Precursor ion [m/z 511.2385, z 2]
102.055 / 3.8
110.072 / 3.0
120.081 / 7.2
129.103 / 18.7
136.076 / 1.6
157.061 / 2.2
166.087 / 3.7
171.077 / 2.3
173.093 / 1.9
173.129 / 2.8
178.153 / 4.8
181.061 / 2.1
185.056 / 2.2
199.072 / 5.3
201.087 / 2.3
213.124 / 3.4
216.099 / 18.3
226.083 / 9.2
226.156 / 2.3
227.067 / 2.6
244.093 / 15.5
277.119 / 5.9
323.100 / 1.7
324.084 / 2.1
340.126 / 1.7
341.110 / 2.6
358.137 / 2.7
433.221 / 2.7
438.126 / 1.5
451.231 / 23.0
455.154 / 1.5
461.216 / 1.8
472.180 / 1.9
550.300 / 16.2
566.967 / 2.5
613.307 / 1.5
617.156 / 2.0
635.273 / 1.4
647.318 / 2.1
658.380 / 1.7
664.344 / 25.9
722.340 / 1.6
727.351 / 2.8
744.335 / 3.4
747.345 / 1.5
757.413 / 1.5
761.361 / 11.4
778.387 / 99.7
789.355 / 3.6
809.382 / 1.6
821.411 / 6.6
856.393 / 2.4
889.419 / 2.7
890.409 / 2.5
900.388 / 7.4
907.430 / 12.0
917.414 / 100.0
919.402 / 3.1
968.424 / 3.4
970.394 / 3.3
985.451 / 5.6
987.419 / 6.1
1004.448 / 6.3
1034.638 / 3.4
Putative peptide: NENNVREF - firm, 99%
Formula: C42H64N14O16; Precursor mass error: -0.0 ppm; Bond coverage: 7 of 7; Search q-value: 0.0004; Source protein: MAP3K12-binding inhibitory protein 1 (MBIP, Q9NS73); Position in protein: 175-182; Organism: Homo sapiens; Precursor neutral mass: 1020.462 Da
Matched peaks: y6 = 778.387; y5 = 664.344; y3 = 451.231; a2 = 216.099; y4 = 550.300; b2 = 244.093; y7 = 907.430; y6-NH3 = 761.361; b2-H2O = 226.083; imm(F) = 120.081; y2-H2O = 277.119; imm(E) = 102.055; y1 = 166.087; b6 = 727.351; y7-H2O = 889.419; b3 = 358.137; y3-H2O = 433.221; b3-NH3 = 341.110; b2-NH3 = 227.067; y7-NH3 = 890.409; b7 = 856.393; y5-NH3 = 647.318; b4 = 472.180; b3-H2O = 340.126; b4-NH3 = 455.154

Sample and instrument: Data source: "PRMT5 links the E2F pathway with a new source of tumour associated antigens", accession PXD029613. The biological material was derived from Homo sapiens. The sample: strain: HCT116; material: colon cancer cells. The peptides were not produced by a protease digestion step. Data were collected on Orbitrap Fusion Lumos.